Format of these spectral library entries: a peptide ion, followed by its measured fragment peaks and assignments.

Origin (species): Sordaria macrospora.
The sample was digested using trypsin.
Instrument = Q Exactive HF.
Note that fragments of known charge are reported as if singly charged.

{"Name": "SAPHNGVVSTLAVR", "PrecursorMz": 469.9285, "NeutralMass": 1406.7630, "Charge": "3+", "peaks": [[101.072,6],[110.072,27,"immonium H"],[116.071,7],[120.081,25],[129.103,21],[130.087,10],[131.082,46,"a2"],[136.076,15],[143.118,6],[147.113,16],[157.134,9,"int LA-CO"],[158.093,10,"y1-NH3"],[159.077,21,"b2"],[166.061,8],[169.135,7],[173.129,8],[175.120,48,"y1"],[185.128,13,"int LA"],[186.088,14],[186.125,7],[187.145,10,"int TL-CO"],[189.089,6,"int ST"],[195.089,6],[197.129,10,"int TL-H2O"],[199.182,8],[207.125,8,"int PH-CO"],[215.140,8,"int TL"],[235.120,29,"int PH"],[239.113,7],[244.166,19],[274.187,12,"y2"],[284.162,6],[305.688,8],[328.197,8,"y3-NH3"],[345.226,70,"y3"],[349.184,6],[367.700,7],[406.182,12,"int PHNG"],[423.210,9],[458.309,60,"y4"],[461.187,8],[477.262,12],[505.252,28,"int PHNGV"],[530.222,7],[559.360,45,"y5"],[564.248,13,"b6"],[575.279,6],[591.314,7],[594.256,6],[610.369,28],[618.300,17],[628.380,10,"y6-H2O"],[635.327,69,"a7"],[640.323,8],[645.310,10,"b7-H2O"],[646.393,100,"y6"],[663.321,60,"b7"],[697.362,9],[699.450,9],[745.459,31,"y7"],[753.387,7],[762.391,8,"b8"],[1015.588,9,"y10"],[1181.622,9]]}
Match confidence: 99%